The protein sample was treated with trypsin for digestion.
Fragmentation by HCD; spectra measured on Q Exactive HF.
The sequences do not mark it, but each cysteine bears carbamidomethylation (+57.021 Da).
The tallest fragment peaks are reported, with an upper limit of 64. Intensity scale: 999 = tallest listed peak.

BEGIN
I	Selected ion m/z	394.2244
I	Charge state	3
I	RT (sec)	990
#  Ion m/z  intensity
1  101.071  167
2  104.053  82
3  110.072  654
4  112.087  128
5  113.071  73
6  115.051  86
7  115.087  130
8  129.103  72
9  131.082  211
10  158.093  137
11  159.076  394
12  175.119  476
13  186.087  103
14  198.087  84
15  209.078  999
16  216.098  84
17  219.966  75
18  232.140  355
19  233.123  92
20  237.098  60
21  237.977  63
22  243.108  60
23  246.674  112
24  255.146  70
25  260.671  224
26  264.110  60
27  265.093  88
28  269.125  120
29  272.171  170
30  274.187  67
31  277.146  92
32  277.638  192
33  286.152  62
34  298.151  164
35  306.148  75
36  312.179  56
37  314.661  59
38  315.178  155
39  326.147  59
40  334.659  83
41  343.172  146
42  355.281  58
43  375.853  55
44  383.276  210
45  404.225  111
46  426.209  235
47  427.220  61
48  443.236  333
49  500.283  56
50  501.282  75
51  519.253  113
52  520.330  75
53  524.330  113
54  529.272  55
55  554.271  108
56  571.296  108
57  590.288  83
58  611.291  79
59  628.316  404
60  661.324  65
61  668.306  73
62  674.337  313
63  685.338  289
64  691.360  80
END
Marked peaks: 175.119 y1 +R; 232.140 y2 +G; 404.225 y4 +AT; 519.253 y5 +D; 590.288 y6 +A; 661.324 y7 +A; 383.276 b3 +RIL; 520.330 b4 +H; 260.671 b4^2; 158.093 y1-17; 315.178 y3-18; 355.281 a3; 110.072 immonium H; 112.087 immonium R-17
Suggested sequence: RILHAADATGR, 99%
Theoretical neutral mass: 1179.6473 Da; Share of listed intensity explained: 29%; Backbone bonds with an ion: 7 of 10; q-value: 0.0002; Neutral mass: 1179.651 Da